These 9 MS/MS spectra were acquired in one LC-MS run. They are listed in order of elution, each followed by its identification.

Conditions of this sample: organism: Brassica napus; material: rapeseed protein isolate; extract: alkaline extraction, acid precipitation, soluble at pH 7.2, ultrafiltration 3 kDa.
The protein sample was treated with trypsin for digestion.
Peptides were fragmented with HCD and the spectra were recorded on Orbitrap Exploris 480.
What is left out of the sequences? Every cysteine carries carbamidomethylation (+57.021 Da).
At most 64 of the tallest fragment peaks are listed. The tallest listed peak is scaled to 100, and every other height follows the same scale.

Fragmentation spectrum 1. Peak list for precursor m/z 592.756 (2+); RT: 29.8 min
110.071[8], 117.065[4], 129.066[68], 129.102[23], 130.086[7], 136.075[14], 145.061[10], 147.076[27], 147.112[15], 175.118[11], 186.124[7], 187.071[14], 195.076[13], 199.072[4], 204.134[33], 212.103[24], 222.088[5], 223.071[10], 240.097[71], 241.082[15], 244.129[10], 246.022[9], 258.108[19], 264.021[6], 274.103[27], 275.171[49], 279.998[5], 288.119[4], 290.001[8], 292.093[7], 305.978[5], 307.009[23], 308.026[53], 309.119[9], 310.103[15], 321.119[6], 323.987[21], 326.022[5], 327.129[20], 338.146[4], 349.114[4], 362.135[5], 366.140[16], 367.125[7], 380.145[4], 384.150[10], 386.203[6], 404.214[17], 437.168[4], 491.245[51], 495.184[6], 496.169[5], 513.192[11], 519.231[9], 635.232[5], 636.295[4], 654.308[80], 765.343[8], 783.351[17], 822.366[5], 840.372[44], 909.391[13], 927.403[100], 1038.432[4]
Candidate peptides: {"EQSGEYSEAGK": 0.99}
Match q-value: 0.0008
Precursor neutral mass: 1183.497 Da
Peak annotations:
  117.07 int(SG-CO)
  129.07 int(AG)
  129.10 y1-H2O
  130.09 y1-NH3
  136.08 Imm-Y
  145.06 int(SG)
  147.11 y1
  186.12 y2-H2O
  187.07 int(GE)
  204.13 y2
  240.10 b2-H2O
  241.08 b2-NH3
  258.11 b2
  274.10 int(SGE)
  275.17 y3
  288.12 int(SEA)
  327.13 b3-H2O
  362.14 int(EYS-H2O)
  380.15 int(EYS)
  384.15 b4-H2O
  386.20 y4-H2O
  404.21 y4
  437.17 int(SGEY)
  491.25 y5
  513.19 b5-H2O
  519.23 y10-H2O²⁺
  636.30 y6-H2O
  654.31 y6
  765.34 y7-H2O
  783.35 y7
  822.37 y8-H2O
  840.37 y8
  909.39 y9-H2O
  927.40 y9
  1038.43 y10-NH3

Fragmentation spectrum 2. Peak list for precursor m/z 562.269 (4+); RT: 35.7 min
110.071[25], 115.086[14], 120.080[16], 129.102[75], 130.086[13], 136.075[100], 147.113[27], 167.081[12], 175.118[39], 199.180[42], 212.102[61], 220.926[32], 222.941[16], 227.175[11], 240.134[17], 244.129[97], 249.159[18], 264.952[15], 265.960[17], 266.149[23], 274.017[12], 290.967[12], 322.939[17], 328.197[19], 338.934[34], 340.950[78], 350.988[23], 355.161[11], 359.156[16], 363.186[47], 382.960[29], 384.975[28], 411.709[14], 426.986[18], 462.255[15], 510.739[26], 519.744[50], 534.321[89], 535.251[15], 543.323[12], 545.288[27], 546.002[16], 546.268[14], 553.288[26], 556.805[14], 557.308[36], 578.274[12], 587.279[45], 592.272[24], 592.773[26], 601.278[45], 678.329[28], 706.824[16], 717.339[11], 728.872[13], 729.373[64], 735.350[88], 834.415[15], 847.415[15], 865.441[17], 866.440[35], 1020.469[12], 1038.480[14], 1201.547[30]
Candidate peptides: {"VGIKHGDDESYPNVGDTVSEK": 0.90}
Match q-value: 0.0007
Precursor neutral mass: 2245.047 Da
Peak annotations:
  110.07 Imm-H
  129.10 a2
  130.09 y1-NH3
  136.08 Imm-Y
  147.11 y1
  363.19 y3
  411.71 b8²⁺
  462.26 y4
  510.74 b10-H2O²⁺
  519.74 b10²⁺
  545.29 y5-H2O
  592.27 b11-H2O²⁺
  592.77 b11-H2O²⁺ iso1
  601.28 b11²⁺
  678.33 y6
  706.82 b13²⁺
  717.34 y7-H2O
  735.35 y7
  834.42 y8
  1020.47 b10-H2O
  1038.48 b10
  1201.55 b11

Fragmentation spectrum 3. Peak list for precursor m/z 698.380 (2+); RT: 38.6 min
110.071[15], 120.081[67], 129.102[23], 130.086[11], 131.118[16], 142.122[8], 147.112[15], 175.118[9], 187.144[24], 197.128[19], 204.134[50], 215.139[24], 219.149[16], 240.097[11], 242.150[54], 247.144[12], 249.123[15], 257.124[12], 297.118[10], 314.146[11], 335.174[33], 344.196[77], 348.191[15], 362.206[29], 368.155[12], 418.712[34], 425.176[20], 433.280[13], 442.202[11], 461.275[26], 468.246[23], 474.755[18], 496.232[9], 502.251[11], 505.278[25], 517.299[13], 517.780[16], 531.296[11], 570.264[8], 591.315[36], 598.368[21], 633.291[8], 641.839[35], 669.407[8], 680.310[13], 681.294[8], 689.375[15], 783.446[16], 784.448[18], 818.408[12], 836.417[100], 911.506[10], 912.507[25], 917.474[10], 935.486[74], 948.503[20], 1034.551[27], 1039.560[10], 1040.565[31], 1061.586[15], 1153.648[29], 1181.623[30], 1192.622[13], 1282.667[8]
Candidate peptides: {"LTFVVHGHGLMGK": 0.99}
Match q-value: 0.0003
Precursor neutral mass: 1394.745 Da
Peak annotations:
  110.07 Imm-H
  120.08 Imm-F
  129.10 y1-H2O
  130.09 y1-NH3
  147.11 y1
  187.14 a2
  197.13 b2-H2O
  204.13 y2
  215.14 b2
  219.15 int(FV-CO)
  247.14 int(FV)
  249.12 int(TF)
  335.17 y3
  344.20 b3-H2O
  348.19 int(TFV)
  362.21 b3
  418.71 y8²⁺
  433.28 a4
  461.28 b4
  468.25 y9²⁺
  474.76 b9²⁺
  505.28 y5
  517.78 y10²⁺
  531.30 b10²⁺
  591.32 y11²⁺
  641.84 y12²⁺
  689.38 prec-H2O²⁺
  836.42 y8
  935.49 y9
  948.50 b9
  1034.55 y10
  1061.59 b10
  1181.62 y11
  1192.62 b11
  1282.67 y12
Likely also present: LQIQQGQPQVVR (2+, m/z 697.40): y1 175.12, b2 242.15, y5 598.37, y7 783.45, y8 911.51, y9 1039.56

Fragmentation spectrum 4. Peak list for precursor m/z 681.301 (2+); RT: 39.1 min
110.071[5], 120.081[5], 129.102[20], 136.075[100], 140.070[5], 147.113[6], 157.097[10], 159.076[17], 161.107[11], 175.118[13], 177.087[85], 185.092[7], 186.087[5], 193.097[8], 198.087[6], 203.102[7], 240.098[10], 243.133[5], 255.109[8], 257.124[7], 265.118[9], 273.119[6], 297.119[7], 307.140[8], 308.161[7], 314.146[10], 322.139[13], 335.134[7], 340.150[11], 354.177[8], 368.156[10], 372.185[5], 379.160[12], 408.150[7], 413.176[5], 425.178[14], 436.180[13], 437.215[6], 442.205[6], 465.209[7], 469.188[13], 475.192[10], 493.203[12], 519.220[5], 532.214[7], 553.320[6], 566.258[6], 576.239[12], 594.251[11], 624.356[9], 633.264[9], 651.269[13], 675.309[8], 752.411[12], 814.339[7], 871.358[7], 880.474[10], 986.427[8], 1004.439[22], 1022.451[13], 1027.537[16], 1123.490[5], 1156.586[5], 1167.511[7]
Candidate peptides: {"VGGGTTGYGTGGGYTG": 0.90}
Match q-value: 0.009
Precursor neutral mass: 1360.587 Da
Peak annotations:
  129.10 a2
  136.08 Imm-Y
  157.10 b2
  159.08 y2-H2O
  177.09 y2
  185.09 int(TT-H2O)
  203.10 int(TT)
  265.12 int(YT)
  273.12 int(GGGT)
  322.14 y3-H2O
  335.13 int(GGGY)
  340.15 y3
  354.18 b5-H2O
  372.19 b5
  379.16 y4-H2O
  436.18 y5-H2O
  493.20 y6-H2O
  594.25 y7-H2O
  651.27 y8-H2O
  675.31 b8-H2O
  814.34 y9-H2O
  871.36 y10-H2O
  1004.44 b13-H2O
  1022.45 b13
  1167.51 b14-H2O

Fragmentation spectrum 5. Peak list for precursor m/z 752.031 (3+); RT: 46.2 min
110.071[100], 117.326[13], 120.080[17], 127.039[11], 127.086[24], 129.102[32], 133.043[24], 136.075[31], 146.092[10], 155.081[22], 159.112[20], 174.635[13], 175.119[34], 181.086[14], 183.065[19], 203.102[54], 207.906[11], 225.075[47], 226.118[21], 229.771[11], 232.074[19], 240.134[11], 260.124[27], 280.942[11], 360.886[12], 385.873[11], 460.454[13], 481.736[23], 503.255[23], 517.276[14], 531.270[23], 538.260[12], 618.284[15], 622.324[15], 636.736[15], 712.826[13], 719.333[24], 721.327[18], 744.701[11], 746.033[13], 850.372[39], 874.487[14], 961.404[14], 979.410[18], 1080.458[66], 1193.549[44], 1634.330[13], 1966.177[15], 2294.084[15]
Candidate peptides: {"EHDKPVQQVITEMTDGGVDR": 0.90}
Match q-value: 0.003
Protein's organism: Brassica napus
Precursor neutral mass: 2253.071 Da
Peak annotations:
  110.07 Imm-H
  175.12 y1
  481.74 b8²⁺
  503.26 y5
  531.27 b9²⁺
  618.28 y6
  719.33 y7
  746.03 prec-H2O³⁺
  850.37 y8
  961.40 y9-H2O
  979.41 y9
  1080.46 y10
  1193.55 y11

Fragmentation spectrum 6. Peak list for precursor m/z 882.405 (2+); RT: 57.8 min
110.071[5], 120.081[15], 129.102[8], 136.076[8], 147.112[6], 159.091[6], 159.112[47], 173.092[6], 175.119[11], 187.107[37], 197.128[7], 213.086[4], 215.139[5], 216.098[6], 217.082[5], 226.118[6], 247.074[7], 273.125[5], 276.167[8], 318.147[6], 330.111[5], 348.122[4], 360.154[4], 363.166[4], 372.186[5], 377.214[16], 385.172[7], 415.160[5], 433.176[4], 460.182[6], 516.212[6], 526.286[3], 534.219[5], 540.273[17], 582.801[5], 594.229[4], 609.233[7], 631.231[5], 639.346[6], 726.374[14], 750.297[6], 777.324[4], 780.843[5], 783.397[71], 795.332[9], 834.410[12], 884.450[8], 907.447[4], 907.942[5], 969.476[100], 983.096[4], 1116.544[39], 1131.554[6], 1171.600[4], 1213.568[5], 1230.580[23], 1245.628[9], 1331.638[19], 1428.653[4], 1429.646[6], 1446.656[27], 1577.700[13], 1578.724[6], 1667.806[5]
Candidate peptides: {"SVMDTNFWGSVYTTR": 0.99}
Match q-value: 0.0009
Precursor neutral mass: 1762.795 Da
Peak annotations:
  120.08 Imm-F
  136.08 Imm-Y
  159.09 Imm-W
  159.11 a2
  175.12 y1
  187.11 b2
  216.10 int(TN)
  217.08 int(DT)
  247.07 int(MD)
  276.17 y2
  318.15 b3
  330.11 int(MDT-H2O)
  348.12 int(MDT)
  363.17 int(TNF)
  377.21 y3
  415.16 b4-H2O
  433.18 b4
  516.21 b5-H2O
  534.22 b5
  540.27 y4
  631.23 b6-NH3
  639.35 y5
  726.37 y6
  777.32 b7-H2O
  780.84 y13-NH3²⁺
  783.40 y7
  795.33 b7
  969.48 y8
  1116.54 y9
  1213.57 y10-NH3
  1230.58 y10
  1331.64 y11
  1428.65 y12-H2O
  1429.65 y12-NH3
  1446.66 y12
  1577.70 y13

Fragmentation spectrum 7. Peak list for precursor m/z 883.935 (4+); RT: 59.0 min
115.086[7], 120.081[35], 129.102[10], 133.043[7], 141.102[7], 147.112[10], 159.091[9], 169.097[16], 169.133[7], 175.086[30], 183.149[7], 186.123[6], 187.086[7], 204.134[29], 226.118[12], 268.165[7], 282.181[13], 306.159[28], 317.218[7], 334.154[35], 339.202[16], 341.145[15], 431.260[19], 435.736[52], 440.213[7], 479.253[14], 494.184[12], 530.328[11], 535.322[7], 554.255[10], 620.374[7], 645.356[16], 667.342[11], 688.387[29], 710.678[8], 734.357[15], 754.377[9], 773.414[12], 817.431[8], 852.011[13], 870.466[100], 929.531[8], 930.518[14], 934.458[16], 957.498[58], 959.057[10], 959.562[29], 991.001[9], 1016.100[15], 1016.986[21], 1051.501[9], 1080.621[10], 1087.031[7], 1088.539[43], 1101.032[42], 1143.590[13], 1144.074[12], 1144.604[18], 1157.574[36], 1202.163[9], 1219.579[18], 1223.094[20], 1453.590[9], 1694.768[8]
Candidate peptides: {"FWCTWQTDRGDKLPLGAPALMMSPQDVNIGK": 0.99}
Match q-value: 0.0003
Protein's organism: Brassica napus
Precursor neutral mass: 3531.711 Da
Peak annotations:
  120.08 Imm-F
  129.10 y1-H2O
  133.04 Imm-C(cam)
  141.10 int(AP-CO)
  147.11 y1
  159.09 Imm-W
  169.10 int(AP)
  186.12 y2-H2O
  204.13 y2
  226.12 int(PQ)
  268.17 int(PLG)
  282.18 int(PAL)
  306.16 a2
  317.22 y3
  334.15 b2
  339.20 int(PLGA)
  341.15 int(PQD)
  431.26 y4
  435.74 y8²⁺
  440.21 int(PQDV)
  479.25 y9²⁺
  494.18 b3
  530.33 y5
  554.26 int(PQDVN)
  645.36 y6
  667.34 int(PQDVNI)
  710.68 b18³⁺
  734.36 b19³⁺
  773.41 y7
  870.47 y8
  957.50 y9
  1016.99 b17²⁺
  1088.54 y10
  1101.03 b19²⁺
  1157.57 b20²⁺
  1219.58 y11
  1223.09 b21²⁺
  1453.59 b11
  1694.77 b13

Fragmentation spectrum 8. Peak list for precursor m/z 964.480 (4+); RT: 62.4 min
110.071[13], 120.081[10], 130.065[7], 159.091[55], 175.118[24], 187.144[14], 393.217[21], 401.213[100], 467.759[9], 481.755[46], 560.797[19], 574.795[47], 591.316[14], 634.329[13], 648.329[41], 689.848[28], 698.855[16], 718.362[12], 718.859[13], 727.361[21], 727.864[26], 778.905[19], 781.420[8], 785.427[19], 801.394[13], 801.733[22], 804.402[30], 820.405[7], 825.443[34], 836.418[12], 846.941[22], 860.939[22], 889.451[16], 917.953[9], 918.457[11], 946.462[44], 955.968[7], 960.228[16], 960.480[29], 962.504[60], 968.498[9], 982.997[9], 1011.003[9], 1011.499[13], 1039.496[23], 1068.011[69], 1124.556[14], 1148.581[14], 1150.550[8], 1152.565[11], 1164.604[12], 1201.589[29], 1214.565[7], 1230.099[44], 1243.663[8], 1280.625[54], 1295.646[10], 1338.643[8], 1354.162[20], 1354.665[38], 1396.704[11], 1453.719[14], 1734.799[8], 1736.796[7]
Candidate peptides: {"TIERPIDHWFTGPGLGWGYDEFVPLADLRDPER": 0.99}
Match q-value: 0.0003
Precursor neutral mass: 3853.891 Da
Peak annotations:
  110.07 Imm-H
  120.08 Imm-F
  159.09 Imm-W
  175.12 y1
  187.14 a2
  393.22 y6²⁺
  401.21 y3
  481.76 b8²⁺
  574.80 b9²⁺
  591.32 y10²⁺
  648.33 b10²⁺
  689.85 b11-H2O²⁺
  698.86 b11²⁺
  718.36 b12-H2O²⁺
  718.86 b12-H2O²⁺ iso1
  727.36 b12²⁺
  727.86 b12²⁺ iso1
  778.91 y13²⁺
  785.43 y6
  801.39 y21³⁺
  801.73 y21³⁺ iso1
  804.40 b14²⁺
  820.41 y22³⁺
  825.44 b7
  836.42 y14²⁺
  860.94 b15²⁺
  889.45 b16²⁺
  917.95 y15²⁺
  918.46 y15²⁺ iso1
  946.46 y16²⁺
  960.23 prec-NH3⁴⁺
  960.48 prec-NH3⁴⁺ iso1
  962.50 b8
  1011.00 b18²⁺
  1011.50 b18²⁺ iso1
  1039.50 y17²⁺
  1068.01 y18²⁺
  1124.56 y19²⁺
  1148.58 b9
  1164.60 y10-NH3
  1201.59 y21²⁺
  1214.57 b21²⁺
  1230.10 y22²⁺
  1280.63 y23²⁺
  1295.65 b10
  1354.16 y24²⁺
  1354.67 y24²⁺ iso1
  1396.70 b11
  1453.72 b12

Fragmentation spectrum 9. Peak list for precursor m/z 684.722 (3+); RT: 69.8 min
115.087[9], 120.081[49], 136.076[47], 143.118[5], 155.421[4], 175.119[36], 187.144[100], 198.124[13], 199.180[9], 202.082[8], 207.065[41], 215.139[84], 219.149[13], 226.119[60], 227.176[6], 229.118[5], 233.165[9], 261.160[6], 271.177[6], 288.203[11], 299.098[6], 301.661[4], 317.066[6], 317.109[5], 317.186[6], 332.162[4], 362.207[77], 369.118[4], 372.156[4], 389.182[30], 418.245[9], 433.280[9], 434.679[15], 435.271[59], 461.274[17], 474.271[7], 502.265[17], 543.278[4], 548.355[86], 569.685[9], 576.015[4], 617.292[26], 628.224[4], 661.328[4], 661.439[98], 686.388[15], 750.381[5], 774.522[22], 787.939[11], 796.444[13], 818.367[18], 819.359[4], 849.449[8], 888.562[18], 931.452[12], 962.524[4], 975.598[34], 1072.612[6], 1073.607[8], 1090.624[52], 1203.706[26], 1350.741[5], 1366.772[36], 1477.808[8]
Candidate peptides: {"TLFVPQYLDSNLLIFIR": 0.99}
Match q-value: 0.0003
Precursor neutral mass: 2051.144 Da
Peak annotations:
  120.08 Imm-F
  136.08 Imm-Y
  175.12 y1
  187.14 a2
  198.12 int(PQ-CO)
  199.18 int(LL-CO)
  202.08 int(SN)
  215.14 b2
  226.12 int(PQ)
  227.18 int(LL)
  229.12 int(LD)
  233.17 int(LF-CO)
  261.16 int(LF)
  271.18 y2-NH3
  288.20 y2
  299.10 int(DSN-H2O)
  317.11 int(DSN)
  362.21 b3
  389.18 int(PQY)
  418.25 y3-NH3
  433.28 a4
  435.27 y3
  461.27 b4
  502.27 int(PQYL)
  548.36 y4
  617.29 int(PQYLD)
  661.44 y5
  686.39 b6
  774.52 y6
  796.44 y13²⁺
  849.45 b7
  888.56 y7
  975.60 y8
  1072.61 y9-H2O
  1073.61 y9-NH3
  1090.62 y9
  1203.71 y10
  1366.77 y11
  1477.81 y12-NH3